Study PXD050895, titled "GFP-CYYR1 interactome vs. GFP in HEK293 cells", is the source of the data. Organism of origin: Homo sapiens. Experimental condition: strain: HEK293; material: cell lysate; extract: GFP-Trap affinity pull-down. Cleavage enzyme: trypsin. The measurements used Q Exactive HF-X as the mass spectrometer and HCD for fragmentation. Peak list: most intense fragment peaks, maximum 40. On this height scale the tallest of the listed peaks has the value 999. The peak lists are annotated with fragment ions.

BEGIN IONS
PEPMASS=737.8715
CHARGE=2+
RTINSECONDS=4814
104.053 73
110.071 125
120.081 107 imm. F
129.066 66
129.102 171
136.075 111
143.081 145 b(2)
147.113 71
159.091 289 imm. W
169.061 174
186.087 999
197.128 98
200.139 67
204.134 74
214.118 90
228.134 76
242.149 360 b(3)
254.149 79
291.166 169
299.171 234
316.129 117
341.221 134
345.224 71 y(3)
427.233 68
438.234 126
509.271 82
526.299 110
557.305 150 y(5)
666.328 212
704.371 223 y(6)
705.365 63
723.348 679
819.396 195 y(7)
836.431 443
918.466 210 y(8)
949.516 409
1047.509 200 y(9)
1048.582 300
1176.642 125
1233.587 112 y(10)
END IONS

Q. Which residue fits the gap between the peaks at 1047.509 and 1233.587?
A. The two peaks differ by 186.078; this matches tryptophan (W), residue mass 186.079.

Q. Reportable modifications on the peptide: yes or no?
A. No, nothing to report.

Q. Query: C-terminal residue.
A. R, arginine.

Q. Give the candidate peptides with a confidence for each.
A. AAVWEVDFPDVAR 0.99
Looks chimeric with: GQIQVILGPMFSGK [z=2] - y(1) 147.113, b(2) 186.087, y(2) 204.134, y(3) 291.166, b(3) 299.171, y(4) 438.234, b(5) 526.299, y(6) 666.328, y(7) 723.348, y(8) 836.431, y(9) 949.516, y(10) 1048.582, y(11) 1176.642